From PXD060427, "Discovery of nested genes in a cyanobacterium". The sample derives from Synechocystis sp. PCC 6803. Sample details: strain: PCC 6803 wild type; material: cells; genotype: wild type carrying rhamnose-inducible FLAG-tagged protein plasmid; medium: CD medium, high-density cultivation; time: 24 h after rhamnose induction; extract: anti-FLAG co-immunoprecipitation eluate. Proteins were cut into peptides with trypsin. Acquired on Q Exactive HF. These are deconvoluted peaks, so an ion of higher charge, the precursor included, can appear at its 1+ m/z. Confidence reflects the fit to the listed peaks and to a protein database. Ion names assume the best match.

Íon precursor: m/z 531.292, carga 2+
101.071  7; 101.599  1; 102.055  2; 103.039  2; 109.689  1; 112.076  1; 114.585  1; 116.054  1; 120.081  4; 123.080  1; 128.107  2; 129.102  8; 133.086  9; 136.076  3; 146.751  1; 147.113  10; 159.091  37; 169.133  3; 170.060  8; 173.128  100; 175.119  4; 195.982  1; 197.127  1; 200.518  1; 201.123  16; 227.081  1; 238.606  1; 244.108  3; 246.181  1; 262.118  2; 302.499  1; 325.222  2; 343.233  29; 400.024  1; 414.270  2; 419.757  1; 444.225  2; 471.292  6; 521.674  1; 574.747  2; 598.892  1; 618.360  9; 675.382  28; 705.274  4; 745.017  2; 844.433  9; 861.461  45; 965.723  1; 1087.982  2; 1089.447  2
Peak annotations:
147.11,y1 +K
246.18,y2 +V
343.23,y3 +P
414.27,y4 +A
471.29,y5 +G
618.36,y6 +F
675.38,y7 +G
861.46,y8 +W
201.12,b2 +TV
444.23,b4 +WG
129.10,y1-H2O
325.22,y3-H2O
844.43,y8-NH3
173.13,a2
169.13,PV-CO internal
197.13,PV internal
244.11,WG internal
262.12,GFG internal
120.08,imm(F)
159.09,imm(W)
Peptide: TVWGFGAPVK
Chance of being right: 99%
Molecular formula: C52H76N12O12 | Explained intensity: 82% | Precursor neutral mass: 1060.569 Da | Order not shown by the fragments: T1-V2